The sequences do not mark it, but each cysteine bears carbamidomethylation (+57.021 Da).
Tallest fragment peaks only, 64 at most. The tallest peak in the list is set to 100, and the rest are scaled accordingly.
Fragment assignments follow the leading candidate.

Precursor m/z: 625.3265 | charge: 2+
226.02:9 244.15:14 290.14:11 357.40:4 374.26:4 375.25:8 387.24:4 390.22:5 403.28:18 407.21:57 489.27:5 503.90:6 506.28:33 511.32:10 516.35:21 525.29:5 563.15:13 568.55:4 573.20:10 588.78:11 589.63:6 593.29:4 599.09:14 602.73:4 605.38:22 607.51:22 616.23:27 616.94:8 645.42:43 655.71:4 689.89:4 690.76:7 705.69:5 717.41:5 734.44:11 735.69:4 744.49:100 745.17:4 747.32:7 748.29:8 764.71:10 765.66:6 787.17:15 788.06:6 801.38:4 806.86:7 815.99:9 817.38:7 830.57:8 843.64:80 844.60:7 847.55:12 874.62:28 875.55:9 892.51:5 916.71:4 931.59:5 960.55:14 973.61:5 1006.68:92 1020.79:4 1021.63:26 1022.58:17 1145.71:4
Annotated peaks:
226.02,b2-H2O
244.15,b2
290.14,y2
390.22,b3-NH3
403.28,y3
407.21,b3
489.27,b4-NH3
503.90,y8 2+
506.28,b4
516.35,y4
568.55,y9 2+
605.38,b5
616.23,parent-H2O 2+
645.42,y5
717.41,b6-NH3
734.44,b6
744.49,y6
830.57,b7-NH3
843.64,y7
844.60,y7 13C
847.55,b7
960.55,b8
1006.68,y8
Leading candidate: NEYVVELIDR (confidence 99%)
Calculated monoisotopic mass: 1248.6350 Da
Mass error: +2.7 ppm
Cleavages seen: 8 of 9
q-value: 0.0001
Protein: Uncharacterized protein YgxA (ygxA, Q04385)
Residues: 100-109
Neutral mass: 1248.638 Da
Order taken from the database: D9-R10

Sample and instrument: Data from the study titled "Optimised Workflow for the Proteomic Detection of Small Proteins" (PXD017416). Sample species: Bacillus subtilis subsp. subtilis str. 168. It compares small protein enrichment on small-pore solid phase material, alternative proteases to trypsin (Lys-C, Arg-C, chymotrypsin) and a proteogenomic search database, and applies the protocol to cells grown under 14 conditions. Experimental condition: strain: 168 trp+; material: cells; extract: trypsin digest; method: LTQ Orbitrap Elite, CID. Proteins were cut into peptides with trypsin. Precursor fragmentation: CID. Fragment m/z values are accurate only to about 0.5.